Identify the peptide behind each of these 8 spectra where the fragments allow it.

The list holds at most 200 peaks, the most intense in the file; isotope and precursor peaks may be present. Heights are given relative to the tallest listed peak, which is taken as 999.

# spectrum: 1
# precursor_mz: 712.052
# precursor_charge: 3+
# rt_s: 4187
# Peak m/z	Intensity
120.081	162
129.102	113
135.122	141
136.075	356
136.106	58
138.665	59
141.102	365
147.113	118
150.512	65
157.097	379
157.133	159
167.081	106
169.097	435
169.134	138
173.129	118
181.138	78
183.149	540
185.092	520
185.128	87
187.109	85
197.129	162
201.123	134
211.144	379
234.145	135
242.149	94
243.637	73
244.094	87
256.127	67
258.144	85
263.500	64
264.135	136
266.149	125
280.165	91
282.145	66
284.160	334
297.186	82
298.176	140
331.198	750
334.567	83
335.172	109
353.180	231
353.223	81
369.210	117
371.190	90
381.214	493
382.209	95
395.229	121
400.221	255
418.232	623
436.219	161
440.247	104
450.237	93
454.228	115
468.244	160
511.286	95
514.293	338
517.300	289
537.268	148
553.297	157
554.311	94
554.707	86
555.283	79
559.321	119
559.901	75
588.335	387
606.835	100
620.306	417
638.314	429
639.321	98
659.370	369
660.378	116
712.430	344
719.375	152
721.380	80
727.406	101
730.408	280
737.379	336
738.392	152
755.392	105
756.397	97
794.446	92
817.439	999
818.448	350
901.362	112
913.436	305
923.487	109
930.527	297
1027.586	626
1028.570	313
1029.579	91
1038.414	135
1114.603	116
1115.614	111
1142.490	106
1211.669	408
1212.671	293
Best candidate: PSPVSSTVPAPSPLSAAAVSPSK - confident
Calculated monoisotopic mass: 2133.1317 Da | Protein: Reticulon-4 (RTN4, Q9NQC3)
Peak labels:
mz,ion
817.439,y9
331.198,y3
1027.586,y11
418.232,y4
183.149,internal PL-CO
185.092,b2
381.214,b4
169.097,internal PA
638.314,b7-H2O
1211.669,y13
588.335,y6
157.097,a2
211.144,internal PL
659.370,y7
141.102,internal PA-CO
818.448,y9 13C
514.293,y11^2
737.379,b8-H2O
284.160,internal SPV
930.527,y10
1212.671,y13 13C
517.300,y5
730.408,y8
400.221,y4-H2O
353.180,internal PAPS
197.129,internal PV
468.244,b5
553.297,internal PSPLSA
537.268,b6-H2O
298.176,internal TVP
169.134,internal PV-CO
264.135,b3-H2O
234.145,y2
201.123,internal TV
266.149,internal PAP
395.229,internal PSPL
147.113,y1
173.129,internal TV-CO
660.378,y7 13C
1114.603,y12
129.102,y1-H2O
1115.614,y12 13C
923.487,b10
167.081,b2-H2O
755.392,b8
639.321,b7-H2O 13C
756.397,b8 13C
511.286,internal PLSAAA
242.149,internal AAV
450.237,b5-H2O
280.165,internal TVP-H2O
371.190,internal SPVS
187.109,internal VS
258.144,internal AVS
555.283,b6
282.145,b3

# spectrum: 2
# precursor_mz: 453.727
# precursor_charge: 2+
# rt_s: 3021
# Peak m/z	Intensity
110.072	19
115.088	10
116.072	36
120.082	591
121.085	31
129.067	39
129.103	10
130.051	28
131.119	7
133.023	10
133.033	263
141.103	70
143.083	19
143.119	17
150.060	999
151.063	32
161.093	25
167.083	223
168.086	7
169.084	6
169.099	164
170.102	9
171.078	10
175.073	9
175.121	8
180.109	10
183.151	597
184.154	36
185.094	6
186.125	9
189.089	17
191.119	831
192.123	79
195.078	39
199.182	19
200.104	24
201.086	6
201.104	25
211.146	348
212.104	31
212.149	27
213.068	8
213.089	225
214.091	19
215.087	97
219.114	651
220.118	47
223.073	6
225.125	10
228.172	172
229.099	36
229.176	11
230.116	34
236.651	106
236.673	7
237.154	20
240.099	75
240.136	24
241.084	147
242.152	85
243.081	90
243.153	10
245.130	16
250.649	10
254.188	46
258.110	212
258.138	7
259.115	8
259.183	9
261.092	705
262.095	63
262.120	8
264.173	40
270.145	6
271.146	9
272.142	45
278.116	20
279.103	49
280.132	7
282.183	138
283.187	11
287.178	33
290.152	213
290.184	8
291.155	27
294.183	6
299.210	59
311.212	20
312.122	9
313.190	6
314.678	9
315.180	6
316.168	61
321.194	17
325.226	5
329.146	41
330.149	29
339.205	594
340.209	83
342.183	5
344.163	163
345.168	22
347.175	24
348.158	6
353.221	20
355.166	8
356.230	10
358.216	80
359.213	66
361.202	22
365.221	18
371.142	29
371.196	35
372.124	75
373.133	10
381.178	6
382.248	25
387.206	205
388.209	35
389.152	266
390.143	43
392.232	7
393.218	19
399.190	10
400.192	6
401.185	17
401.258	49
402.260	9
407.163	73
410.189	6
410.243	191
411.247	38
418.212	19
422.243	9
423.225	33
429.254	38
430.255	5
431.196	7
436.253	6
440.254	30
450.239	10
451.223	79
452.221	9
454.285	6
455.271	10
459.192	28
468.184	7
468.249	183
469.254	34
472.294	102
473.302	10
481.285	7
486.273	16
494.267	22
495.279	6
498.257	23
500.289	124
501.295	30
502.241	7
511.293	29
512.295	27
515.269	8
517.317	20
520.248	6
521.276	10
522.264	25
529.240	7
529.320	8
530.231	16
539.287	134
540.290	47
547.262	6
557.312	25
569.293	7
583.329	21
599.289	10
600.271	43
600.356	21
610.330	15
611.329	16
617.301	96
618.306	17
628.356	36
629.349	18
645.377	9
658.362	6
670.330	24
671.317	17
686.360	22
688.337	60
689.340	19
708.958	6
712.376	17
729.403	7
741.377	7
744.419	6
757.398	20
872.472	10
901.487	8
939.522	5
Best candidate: AFAPIQEM - confident
Calculated monoisotopic mass: 905.4317 Da
Peak labels:
mz,ion
150.060,y1
191.119,a2
261.092,y2-H2O
219.114,b2
183.151,internal PI-CO
339.205,internal PIQ
120.082,imm F
211.146,internal PI
389.152,y3-H2O
290.152,b3
258.110,internal QE
387.206,b4
410.243,internal APIQ
468.249,internal PIQE
169.099,internal AP
282.183,internal API
500.289,b5
472.294,a5
617.301,y5
242.152,internal IQ
340.209,internal PIQ 13C
192.123,a2 13C
240.099,internal QE-H2O
407.163,y3
141.103,internal AP-CO
359.213,a4
262.095,y2-H2O 13C
316.168,internal FAP
688.337,y6
279.103,y2
220.118,b2 13C
272.142,b3-H2O
600.271,y5-NH3
411.247,internal APIQ 13C
429.254,internal FAPI
628.356,b6
184.154,internal PI-CO 13C
371.196,internal IQE
388.209,b4 13C
230.116,internal QE-CO
469.254,internal PIQE 13C
151.063,y1 13C
121.085,imm F 13C
501.295,b5 13C
212.149,internal PI 13C
291.155,b3 13C
201.104,b2-H2O
670.330,y6-H2O
600.356,a6
757.398,b7
689.340,y6 13C
618.306,y5 13C
671.317,y6-NH3
611.329,b6-NH3
283.187,internal API 13C
473.302,a5 13C
243.153,internal IQ 13C
599.289,y5-H2O
170.102,internal AP 13C
259.115,internal QE 13C
729.403,a7
502.241,y4-H2O
520.248,y4
430.255,internal FAPI 13C

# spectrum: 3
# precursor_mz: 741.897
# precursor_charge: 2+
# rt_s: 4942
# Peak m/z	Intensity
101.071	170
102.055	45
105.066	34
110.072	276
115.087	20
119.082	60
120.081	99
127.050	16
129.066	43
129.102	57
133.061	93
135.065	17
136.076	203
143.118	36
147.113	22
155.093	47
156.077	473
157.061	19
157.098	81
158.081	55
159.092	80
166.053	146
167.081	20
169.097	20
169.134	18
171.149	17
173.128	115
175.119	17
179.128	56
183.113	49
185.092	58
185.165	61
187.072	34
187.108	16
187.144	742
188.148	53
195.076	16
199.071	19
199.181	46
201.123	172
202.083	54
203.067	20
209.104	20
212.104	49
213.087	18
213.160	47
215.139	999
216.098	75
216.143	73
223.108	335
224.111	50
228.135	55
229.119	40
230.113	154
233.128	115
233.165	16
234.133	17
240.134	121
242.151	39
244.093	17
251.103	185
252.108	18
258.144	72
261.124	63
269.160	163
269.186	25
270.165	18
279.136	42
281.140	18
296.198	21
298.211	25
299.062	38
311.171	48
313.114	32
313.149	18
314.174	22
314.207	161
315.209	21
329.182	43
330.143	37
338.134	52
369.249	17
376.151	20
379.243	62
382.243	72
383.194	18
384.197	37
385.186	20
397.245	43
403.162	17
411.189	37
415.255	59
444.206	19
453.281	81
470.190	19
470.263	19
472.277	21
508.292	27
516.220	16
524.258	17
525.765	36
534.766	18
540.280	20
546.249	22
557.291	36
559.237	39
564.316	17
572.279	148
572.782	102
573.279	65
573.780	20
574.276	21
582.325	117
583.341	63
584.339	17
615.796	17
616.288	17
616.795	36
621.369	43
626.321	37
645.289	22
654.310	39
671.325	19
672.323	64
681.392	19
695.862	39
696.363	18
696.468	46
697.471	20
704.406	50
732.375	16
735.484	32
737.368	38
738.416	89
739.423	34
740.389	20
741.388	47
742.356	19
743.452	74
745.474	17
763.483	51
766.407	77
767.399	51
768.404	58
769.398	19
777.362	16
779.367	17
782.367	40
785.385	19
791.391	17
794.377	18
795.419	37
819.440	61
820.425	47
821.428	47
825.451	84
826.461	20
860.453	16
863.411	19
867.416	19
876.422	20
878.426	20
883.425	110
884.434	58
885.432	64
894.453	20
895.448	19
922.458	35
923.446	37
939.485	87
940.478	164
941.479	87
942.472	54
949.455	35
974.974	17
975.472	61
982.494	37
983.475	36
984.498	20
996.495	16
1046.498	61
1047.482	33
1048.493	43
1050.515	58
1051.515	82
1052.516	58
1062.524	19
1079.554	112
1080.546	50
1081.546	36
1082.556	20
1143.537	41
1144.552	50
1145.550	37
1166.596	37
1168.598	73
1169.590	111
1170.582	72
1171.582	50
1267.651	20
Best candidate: TLVTQN(+0.98)SGVEALIH - fairly confident
Calculated monoisotopic mass: 1481.7726 Da | Protein: Junction plakoglobin (JUP, P14923)
Peak labels:
mz,ion
215.139,b2
187.144,a2
156.077,y1
110.072,imm H
201.123,internal VT
101.071,imm Q
940.478,y9
269.160,y2
314.207,b3
230.113,internal TQ
582.325,y5
173.128,internal VT-CO
1169.590,y11
738.416,y7
941.479,y9 13C
825.451,y8
1051.515,y10-NH3
157.098,internal GV
453.281,y4
216.098,internal QN(+0.98)-CO
216.143,b2 13C
382.243,y3
185.165,internal LV-CO
415.255,b4
1050.515,y10-H2O
1052.516,y10-NH3 13C
129.102,internal GV-CO
188.148,a2 13C
183.113,internal VT-H2O
212.104,internal TQ-H2O
311.171,internal VTQ-H2O
213.160,internal LV
102.055,imm E
397.245,b4-H2O
329.182,internal VTQ
229.119,internal VE
923.446,y9-NH3
626.321,y12-NH3^2
525.765,y10-H2O^2
922.458,y9-H2O
739.423,y7 13C
298.211,internal ALI
314.174,internal EAL
296.198,b3-H2O
315.209,b3 13C
826.461,y8 13C
203.067,internal N(+0.98)S
444.206,internal VTQN(+0.98)
681.392,y6
270.165,y2 13C
534.766,y10^2
244.093,internal QN(+0.98)
564.316,y5-H2O

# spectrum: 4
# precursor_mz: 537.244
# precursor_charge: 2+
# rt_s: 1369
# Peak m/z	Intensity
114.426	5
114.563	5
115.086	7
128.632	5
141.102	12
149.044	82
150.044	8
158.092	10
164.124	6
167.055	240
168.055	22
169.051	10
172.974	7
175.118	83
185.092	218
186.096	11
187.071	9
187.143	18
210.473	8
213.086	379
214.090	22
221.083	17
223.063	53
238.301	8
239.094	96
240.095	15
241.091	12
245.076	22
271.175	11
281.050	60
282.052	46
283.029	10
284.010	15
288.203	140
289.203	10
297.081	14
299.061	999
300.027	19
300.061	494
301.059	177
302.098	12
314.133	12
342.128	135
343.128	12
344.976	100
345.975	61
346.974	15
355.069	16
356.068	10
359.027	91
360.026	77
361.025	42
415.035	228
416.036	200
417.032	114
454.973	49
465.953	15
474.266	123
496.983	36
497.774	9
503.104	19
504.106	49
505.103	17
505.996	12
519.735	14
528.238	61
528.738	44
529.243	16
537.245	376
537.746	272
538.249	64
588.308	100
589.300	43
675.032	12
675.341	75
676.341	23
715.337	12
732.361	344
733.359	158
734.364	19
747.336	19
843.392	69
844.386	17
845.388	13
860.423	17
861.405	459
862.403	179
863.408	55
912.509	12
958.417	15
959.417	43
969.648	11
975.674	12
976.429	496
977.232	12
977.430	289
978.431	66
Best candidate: PDEGSNGELR - confident
Calculated monoisotopic mass: 1072.4785 Da | Protein: Protocadherin alpha-C2 (PCDHAC2, Q9Y5I4)
Peak labels:
mz,ion
976.429,y9
861.405,y8
213.086,b2
537.245,precursor^2
732.361,y7
977.430,y9 13C
537.746,precursor^2 13C
185.092,a2
862.403,y8 13C
733.359,y7 13C
288.203,y2
342.128,b3
474.266,y4
588.308,y5
175.118,y1
675.341,y6
843.392,y8-H2O
978.431,y9 13C2
538.249,precursor^2 13C2
528.238,precursor-H2O^2
863.408,y8 13C2
528.738,precursor-H2O^2 13C
676.341,y6 13C
245.076,internal DE
214.090,b2 13C
734.364,y7 13C2
529.243,precursor-H2O^2 13C2
958.417,y9-H2O
715.337,y7-NH3
314.133,a3
343.128,b3 13C
302.098,internal DEG
186.096,a2 13C
271.175,y2-NH3
289.203,y2 13C
158.092,y1-NH3
187.071,internal EG

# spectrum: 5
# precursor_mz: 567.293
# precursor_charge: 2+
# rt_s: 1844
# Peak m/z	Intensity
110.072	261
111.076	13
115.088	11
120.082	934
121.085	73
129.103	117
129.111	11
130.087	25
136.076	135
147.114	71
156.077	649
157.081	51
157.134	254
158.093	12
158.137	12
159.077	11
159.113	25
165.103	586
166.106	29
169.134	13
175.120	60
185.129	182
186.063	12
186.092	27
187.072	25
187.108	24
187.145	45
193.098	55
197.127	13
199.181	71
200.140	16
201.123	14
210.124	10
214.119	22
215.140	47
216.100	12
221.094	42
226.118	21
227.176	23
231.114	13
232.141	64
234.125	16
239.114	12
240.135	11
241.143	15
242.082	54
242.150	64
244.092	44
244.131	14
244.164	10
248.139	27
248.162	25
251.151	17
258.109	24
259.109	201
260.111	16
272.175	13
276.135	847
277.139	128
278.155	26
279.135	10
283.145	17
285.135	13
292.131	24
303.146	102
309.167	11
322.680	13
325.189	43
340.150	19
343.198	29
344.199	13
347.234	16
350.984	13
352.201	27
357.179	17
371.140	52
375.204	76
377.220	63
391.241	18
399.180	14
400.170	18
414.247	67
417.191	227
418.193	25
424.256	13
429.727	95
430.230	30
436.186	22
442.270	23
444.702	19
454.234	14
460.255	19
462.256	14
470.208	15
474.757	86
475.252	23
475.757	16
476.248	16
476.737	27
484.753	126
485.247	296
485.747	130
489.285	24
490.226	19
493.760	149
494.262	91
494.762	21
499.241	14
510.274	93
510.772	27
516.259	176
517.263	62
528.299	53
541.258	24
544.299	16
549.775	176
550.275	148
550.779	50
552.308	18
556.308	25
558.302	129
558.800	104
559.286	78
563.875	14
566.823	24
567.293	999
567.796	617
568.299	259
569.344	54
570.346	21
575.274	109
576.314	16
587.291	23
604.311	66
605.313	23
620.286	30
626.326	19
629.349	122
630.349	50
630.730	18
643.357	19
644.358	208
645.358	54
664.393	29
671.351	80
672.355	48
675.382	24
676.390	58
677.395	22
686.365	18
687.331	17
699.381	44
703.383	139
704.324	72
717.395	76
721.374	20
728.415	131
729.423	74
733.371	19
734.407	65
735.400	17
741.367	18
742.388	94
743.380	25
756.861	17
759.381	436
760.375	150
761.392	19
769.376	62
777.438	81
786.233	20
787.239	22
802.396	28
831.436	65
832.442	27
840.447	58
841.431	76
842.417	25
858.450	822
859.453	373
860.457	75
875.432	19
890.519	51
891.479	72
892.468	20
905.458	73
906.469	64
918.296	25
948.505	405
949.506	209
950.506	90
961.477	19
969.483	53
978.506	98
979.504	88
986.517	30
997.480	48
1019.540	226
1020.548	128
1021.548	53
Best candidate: FQVDKVNFH - confident
Calculated monoisotopic mass: 1132.5665 Da
Peak labels:
mz,ion
567.293,precursor^2
120.082,imm F
276.135,b2
858.450,y7
156.077,y1
567.796,precursor^2 13C
759.381,y6
859.453,y7 13C
485.247,y8-NH3^2
110.072,imm H
568.299,precursor^2 13C2
417.191,y3
644.358,y5
259.109,b2-NH3
516.259,y4
493.760,y8^2
485.747,y8-NH3^2 13C
277.139,b2 13C
484.753,y8-H2O^2
303.146,y2
978.506,b8
429.727,y7^2
494.262,y8^2 13C
979.504,b8 13C
717.395,b6
375.204,b3
841.431,y7-NH3
860.457,y7 13C2
121.085,imm F 13C
831.436,b7
517.263,y4 13C
840.447,y7-H2O
645.358,y5 13C
969.483,y8-NH3
157.081,y1 13C
699.381,b6-H2O
430.230,y7^2 13C
986.517,y8
343.198,internal VDK
832.442,b7 13C
248.139,a2
418.193,y3 13C
489.285,internal KVNF
442.270,internal VDKV
214.119,internal VN
494.762,y8^2 13C2
961.477,b8-NH3
741.367,y6-H2O
260.111,b2-NH3 13C
399.180,y3-H2O
244.131,internal DK
344.199,internal VDK 13C
285.135,y2-H2O
111.076,imm H 13C
322.680,y5^2

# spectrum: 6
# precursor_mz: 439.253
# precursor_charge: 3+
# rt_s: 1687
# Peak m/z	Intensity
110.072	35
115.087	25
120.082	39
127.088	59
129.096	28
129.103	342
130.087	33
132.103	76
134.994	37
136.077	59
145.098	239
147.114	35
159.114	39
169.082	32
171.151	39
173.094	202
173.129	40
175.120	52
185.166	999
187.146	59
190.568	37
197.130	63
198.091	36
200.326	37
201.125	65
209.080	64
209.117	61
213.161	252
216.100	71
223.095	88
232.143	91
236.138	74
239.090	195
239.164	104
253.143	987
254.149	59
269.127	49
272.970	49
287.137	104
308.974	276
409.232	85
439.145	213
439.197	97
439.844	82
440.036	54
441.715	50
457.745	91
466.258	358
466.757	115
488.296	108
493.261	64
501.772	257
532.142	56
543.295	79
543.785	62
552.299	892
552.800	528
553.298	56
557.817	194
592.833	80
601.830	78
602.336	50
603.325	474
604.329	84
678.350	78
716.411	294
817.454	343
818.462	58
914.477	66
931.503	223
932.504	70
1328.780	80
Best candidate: LVTANTIDQ(+0.98)KIV - fairly confident
Calculated monoisotopic mass: 1314.7395 Da | Protein: Lymphoid-specific helicase (HELLS, Q9NRZ9)
Peak labels:
mz,ion
185.166,a2
552.299,y10^2
552.800,y10^2 13C
603.325,y5
466.258,y8^2
817.454,y7
716.411,y6
501.772,y9^2
213.161,b2
931.503,y8
466.757,y8^2 13C
488.296,y4
457.745,y8-NH3^2
409.232,y7^2
604.329,y5 13C
592.833,y11-H2O^2
543.295,b10^2
601.830,y11^2
932.504,y8 13C
914.477,y8-NH3
493.261,y9-NH3^2
543.785,y10-NH3^2
818.462,y7 13C
553.298,y10^2 13C2
602.336,y11^2 13C

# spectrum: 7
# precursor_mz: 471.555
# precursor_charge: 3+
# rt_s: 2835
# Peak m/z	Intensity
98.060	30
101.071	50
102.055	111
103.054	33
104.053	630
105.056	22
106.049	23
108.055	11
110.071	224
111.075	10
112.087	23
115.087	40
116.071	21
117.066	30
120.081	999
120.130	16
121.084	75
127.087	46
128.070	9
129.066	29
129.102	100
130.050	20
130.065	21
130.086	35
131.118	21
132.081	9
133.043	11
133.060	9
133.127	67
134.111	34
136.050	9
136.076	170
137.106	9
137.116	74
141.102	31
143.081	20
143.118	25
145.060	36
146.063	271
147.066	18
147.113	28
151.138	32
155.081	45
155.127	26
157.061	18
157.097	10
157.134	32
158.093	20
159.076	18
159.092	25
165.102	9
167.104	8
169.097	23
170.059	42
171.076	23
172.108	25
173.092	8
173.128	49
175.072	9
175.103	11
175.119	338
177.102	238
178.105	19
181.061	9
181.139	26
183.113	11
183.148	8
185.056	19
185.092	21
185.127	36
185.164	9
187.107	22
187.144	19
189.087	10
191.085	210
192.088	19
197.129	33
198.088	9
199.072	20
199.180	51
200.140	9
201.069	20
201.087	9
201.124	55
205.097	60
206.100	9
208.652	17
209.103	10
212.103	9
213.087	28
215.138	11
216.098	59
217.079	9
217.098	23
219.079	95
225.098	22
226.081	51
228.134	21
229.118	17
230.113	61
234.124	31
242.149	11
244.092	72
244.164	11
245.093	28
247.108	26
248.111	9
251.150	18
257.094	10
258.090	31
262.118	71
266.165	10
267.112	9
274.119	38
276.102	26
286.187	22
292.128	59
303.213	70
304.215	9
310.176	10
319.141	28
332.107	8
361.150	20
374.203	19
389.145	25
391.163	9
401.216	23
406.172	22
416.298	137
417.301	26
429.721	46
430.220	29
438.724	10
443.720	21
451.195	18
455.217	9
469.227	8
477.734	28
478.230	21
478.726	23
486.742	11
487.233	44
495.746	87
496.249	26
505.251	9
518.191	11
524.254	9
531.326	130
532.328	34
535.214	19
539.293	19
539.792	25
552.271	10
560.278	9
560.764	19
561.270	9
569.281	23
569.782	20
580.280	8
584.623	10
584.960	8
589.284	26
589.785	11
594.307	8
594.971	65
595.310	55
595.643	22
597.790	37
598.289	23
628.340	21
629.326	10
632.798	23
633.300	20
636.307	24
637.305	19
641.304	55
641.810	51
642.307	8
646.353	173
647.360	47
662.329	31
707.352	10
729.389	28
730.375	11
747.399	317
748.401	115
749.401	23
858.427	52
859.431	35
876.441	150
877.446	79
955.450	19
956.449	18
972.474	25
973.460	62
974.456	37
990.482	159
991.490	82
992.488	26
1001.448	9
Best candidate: MSGFNETDDLKR - confident
Calculated monoisotopic mass: 1411.6402 Da | Protein: Plastin-3 (PLS3, P13797)
Peak labels:
mz,ion
120.081,imm F
104.053,imm M
175.119,y1
747.399,y6
177.102,internal GF-CO
191.085,a2
646.353,y5
990.482,y8
876.441,y7
416.298,y3
531.326,y4
748.401,y6 13C
102.055,imm E
219.079,b2
495.746,y8^2
991.490,y8 13C
877.446,y7 13C
121.084,imm F 13C
244.092,internal NE
262.118,internal FN
303.213,y2
973.460,y8-NH3
205.097,internal GF
292.128,internal SGF
216.098,internal NE-CO
641.304,y11^2
201.124,internal DL-CO
858.427,y7-H2O
641.810,y11^2 13C
226.081,internal NE-H2O
647.360,y5 13C
429.721,y7-H2O^2
487.233,y8-NH3^2
274.119,internal SGF-H2O
974.456,y8-NH3 13C
597.790,y10^2
145.060,internal SG
859.431,y7-H2O 13C
532.328,y4 13C
234.124,internal FN-CO
258.090,b3-H2O
117.066,internal SG-CO
430.220,y7-H2O^2 13C
319.141,internal GFN
729.389,y6-H2O
589.284,y10-NH3^2
417.301,y3 13C
276.102,b3
992.488,y8 13C2
496.249,y8^2 13C
972.474,y8-H2O
632.798,y11-NH3^2
569.281,y9^2
749.401,y6 13C2
598.289,y10^2 13C
112.087,imm R-NH3
406.172,internal SGFN
286.187,y2-NH3
105.056,imm M 13C
628.340,y5-H2O
158.093,y1-NH3
201.069,b2-H2O
569.782,y9^2 13C
633.300,y11-NH3^2 13C
192.088,a2 13C
178.105,internal GF-CO 13C
560.764,y9-NH3^2
374.203,y6^2
208.652,y3^2
229.118,internal DL
589.785,y10-NH3^2 13C
730.375,y6-NH3
486.742,y8-H2O^2
629.326,y5-NH3
266.165,y4^2
438.724,y7^2
206.100,internal GF 13C
560.278,y9-H2O^2
561.270,y9-NH3^2 13C
304.215,y2 13C
391.163,internal FNE
200.140,y3-NH3^2
642.307,y11^2 13C2
332.107,internal TDD

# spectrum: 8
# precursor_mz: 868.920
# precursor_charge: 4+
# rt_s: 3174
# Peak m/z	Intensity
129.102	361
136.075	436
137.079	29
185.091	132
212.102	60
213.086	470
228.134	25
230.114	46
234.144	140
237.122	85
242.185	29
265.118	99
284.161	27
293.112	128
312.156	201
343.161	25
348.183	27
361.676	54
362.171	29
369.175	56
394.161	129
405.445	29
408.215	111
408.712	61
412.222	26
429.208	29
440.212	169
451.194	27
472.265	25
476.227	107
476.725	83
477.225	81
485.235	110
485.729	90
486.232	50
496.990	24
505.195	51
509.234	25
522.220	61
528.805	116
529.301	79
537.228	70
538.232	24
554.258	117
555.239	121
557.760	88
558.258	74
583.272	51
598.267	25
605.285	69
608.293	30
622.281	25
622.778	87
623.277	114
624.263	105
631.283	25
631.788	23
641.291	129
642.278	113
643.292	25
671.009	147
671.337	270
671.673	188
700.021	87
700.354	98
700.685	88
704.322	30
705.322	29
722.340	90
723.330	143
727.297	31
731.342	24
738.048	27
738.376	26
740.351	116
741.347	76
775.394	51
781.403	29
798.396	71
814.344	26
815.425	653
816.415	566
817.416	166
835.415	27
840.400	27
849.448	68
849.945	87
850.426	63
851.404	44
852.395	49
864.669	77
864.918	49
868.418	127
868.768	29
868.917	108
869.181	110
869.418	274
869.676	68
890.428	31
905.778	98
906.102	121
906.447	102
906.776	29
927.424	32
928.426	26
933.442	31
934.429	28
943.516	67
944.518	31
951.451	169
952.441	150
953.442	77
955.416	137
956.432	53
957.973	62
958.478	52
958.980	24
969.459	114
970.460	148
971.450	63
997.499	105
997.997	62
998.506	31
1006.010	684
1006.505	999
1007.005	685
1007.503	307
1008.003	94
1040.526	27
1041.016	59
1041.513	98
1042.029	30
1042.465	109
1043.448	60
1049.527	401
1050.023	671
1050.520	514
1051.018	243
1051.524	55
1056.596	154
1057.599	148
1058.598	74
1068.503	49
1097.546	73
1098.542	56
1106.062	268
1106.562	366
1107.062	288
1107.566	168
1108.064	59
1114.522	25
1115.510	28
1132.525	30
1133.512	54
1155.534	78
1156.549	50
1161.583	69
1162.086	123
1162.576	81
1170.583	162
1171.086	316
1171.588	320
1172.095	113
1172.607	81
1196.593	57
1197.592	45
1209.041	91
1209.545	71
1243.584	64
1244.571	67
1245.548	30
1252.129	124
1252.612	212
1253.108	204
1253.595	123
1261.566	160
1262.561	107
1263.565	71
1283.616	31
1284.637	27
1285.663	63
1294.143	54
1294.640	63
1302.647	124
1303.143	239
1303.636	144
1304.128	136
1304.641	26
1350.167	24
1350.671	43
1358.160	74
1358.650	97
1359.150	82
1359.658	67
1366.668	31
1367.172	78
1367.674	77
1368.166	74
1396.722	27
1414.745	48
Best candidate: PDVGANSVQTYELSPSEHFELDLKPLQENSK via the M+1 peak - tentative; alternatively PDVGANSVQ(+0.98)TYELSPSEHFELDLKPLQENSK - tentative
Protein: Protocadherin alpha-C2 (PCDHAC2, Q9Y5I4)
Peak labels for the first candidate:
mz,ion
1006.505,y17^2 13C
1007.005,y17^2 13C2
1006.010,y17^2
1050.023,y18^2 13C
815.425,y7
1050.520,y18^2 13C2
213.086,b2
136.075,imm Y
1049.527,y18^2
1106.562,y19^2 13C
129.102,y1-H2O
1171.588,y20^2 13C2
1171.086,y20^2 13C
1007.503,y17^2 13C3
1107.062,y19^2 13C2
1106.062,y19^2
1051.018,y18^2 13C3
1303.143,y22^2 13C
312.156,b3
951.451,b10-H2O
440.212,b5
1107.566,y19^2 13C3
1170.583,y20^2
1261.566,b12
1056.596,y9
952.441,b10-NH3
1057.599,y9 13C
970.460,b10 13C
671.009,y17^3
1303.636,y22^2 13C2
723.330,b8-NH3
234.144,y2
1304.128,y22^2 13C3
185.091,a2
394.161,internal TYE
641.291,b7
293.112,internal YE
1252.129,y21^2
1302.647,y22^2
1162.086,y20-NH3^2
554.258,b6
528.805,y9^2
740.351,b8
969.459,b10
623.277,b7-H2O
1172.095,y20^2 13C3
408.215,y7^2
485.235,internal LQEN
1262.561,b12 13C
624.263,b7-NH3
997.499,y17-NH3^2
265.118,internal TY
700.354,y18^3 13C
1041.513,y18-NH3^2 13C
722.340,b8-H2O
700.685,y18^3 13C2
849.945,y14^2 13C
700.021,y18^3
237.122,internal TY-CO
1367.172,y23^2 13C
953.442,b10-NH3 13C
1367.674,y23^2 13C2
1368.166,y23^2 13C3
1358.160,y23-NH3^2
1058.598,y9 13C2
1097.546,y19-NH3^2
1263.565,b12 13C2
798.396,y7-NH3
537.228,b6-NH3
1161.583,y20-H2O^2
605.285,y5
849.448,y14^2
943.516,y8
1243.584,y21-NH3^2
1294.640,y22-NH3^2 13C
997.997,y17-NH3^2 13C
522.220,internal QTYE
1041.016,y18-NH3^2
369.175,b4
1294.143,y22-NH3^2
956.432,b18^2
230.114,y4-H2O^2
1366.668,y23^2
998.506,y17-NH3^2 13C2
944.518,y8 13C
1132.525,b11
137.079,imm Y 13C
429.208,internal NSVQ
242.185,internal LK
1115.510,b11-NH3
1040.526,y18-H2O^2
451.194,internal PSEH
1396.722,y12-NH3
348.183,y3
284.161,a3
472.265,y8^2
228.134,internal VQ
343.161,internal DVGA
1114.522,b11-H2O
538.232,b6-NH3 13C

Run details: The sample material stems from Homo sapiens. Precursor fragmentation: HCD.